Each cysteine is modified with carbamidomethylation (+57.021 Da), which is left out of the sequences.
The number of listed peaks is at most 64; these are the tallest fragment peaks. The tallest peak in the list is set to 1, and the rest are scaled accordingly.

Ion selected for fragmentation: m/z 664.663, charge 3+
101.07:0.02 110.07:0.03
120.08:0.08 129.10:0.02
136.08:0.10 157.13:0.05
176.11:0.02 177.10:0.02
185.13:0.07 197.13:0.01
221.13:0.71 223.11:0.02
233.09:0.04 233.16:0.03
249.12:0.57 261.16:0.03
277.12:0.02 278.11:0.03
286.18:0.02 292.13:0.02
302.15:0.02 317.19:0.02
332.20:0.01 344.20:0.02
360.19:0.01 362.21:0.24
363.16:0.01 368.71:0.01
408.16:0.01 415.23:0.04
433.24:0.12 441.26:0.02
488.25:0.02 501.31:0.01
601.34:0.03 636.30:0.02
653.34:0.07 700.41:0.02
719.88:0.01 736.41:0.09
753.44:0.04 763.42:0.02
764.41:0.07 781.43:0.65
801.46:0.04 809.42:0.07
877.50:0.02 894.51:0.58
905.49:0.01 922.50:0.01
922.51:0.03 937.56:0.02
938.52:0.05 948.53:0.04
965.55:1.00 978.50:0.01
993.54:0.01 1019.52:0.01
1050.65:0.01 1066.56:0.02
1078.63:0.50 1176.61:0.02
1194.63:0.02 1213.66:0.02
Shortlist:
  YNFEMLQQHTVLQGQR | 90%
Theoretical neutral mass: 1990.9683 Da; Explained intensity: 9%; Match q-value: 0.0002; Neutral mass: 1990.967 Da; Residues whose order the peaks leave open: Y1-N2, F3-E4, M5-L6, G14-R16
Fragment annotation:
101.07 immonium Q
110.07 immonium H
120.08 immonium F
136.08 immonium Y
278.11 b2
360.19 y3
408.16 b3-17
488.25 y4
601.34 y5
700.41 y6
719.88 y12^2
801.46 y7
938.52 y8
1066.56 y9
1176.61 y10-18
1194.63 y10

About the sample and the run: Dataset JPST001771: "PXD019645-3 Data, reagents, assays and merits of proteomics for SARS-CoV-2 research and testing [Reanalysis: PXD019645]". Conditions of this sample: material: cells. Protein digestion was performed with trypsin. Acquired on Orbitrap Fusion Lumos.